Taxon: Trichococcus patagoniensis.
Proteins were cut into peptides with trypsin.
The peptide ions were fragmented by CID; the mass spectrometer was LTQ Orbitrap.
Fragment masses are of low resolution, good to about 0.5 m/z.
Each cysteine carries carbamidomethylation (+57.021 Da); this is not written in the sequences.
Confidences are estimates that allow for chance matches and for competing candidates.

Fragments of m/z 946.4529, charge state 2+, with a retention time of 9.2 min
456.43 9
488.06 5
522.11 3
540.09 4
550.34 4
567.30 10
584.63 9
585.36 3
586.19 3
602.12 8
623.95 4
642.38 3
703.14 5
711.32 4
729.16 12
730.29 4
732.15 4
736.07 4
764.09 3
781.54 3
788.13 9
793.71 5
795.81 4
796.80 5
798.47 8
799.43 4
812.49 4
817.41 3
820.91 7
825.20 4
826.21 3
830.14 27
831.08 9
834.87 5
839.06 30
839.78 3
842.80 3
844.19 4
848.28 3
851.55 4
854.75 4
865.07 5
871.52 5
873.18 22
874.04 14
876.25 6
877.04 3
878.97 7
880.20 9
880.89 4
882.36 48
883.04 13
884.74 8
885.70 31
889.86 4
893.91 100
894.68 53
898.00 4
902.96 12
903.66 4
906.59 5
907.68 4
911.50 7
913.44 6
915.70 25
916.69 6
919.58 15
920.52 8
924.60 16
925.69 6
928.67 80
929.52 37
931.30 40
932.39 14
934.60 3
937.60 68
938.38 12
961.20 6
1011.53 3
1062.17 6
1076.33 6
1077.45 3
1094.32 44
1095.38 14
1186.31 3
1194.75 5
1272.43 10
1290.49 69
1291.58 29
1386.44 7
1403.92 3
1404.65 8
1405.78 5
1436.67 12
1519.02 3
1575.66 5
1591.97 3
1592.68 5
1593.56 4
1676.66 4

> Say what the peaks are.
729.16: y(7), 830.14: y(8) +T, 931.30: y(9) +T, 1094.32: y(10) +Y, 1290.49: y(12) +PV, 1404.65: y(13) +N, 1676.66: y(16) +TGN, 839.06: y(16)++, 882.36: y(17)++ +S, 488.06: b(5), 602.12: b(6) +N, 798.47: b(8) +PV, 1436.67: b(14), 1592.68: b(15) +R, 893.91: b(17)++ +GH, 1076.33: y(10)-H2O, 1272.43: y(12)-H2O, 1386.44: y(13)-H2O, 937.60: precursor-H2O++, 730.29: y(7) isotope, 799.43: b(8) isotope, 831.08: y(8) isotope, 932.39: y(9) isotope, 1077.45: y(10)-H2O isotope, 1095.38: y(10) isotope, 1291.58: y(12) isotope, 1405.78: y(13) isotope, 1593.56: b(15) isotope

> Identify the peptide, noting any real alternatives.
* KSTGNNPVYTTSGERGHS | confident, 99%

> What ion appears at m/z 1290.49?
mz=1290.49; ion=y(12); description=the last 12 residues (PVYTTSGERGHS), charge 1+

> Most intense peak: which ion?
The signal at m/z 893.91 is annotated b(17)++: the first 17 residues (KSTGNNPVYTTSGERGH), charge 2+.

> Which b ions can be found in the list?
b5, b6, b8, b14, b15 and b17.

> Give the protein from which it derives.
General stress protein 13 (C8U37_112117, A0A2T5IJ48), residues 126 to 143.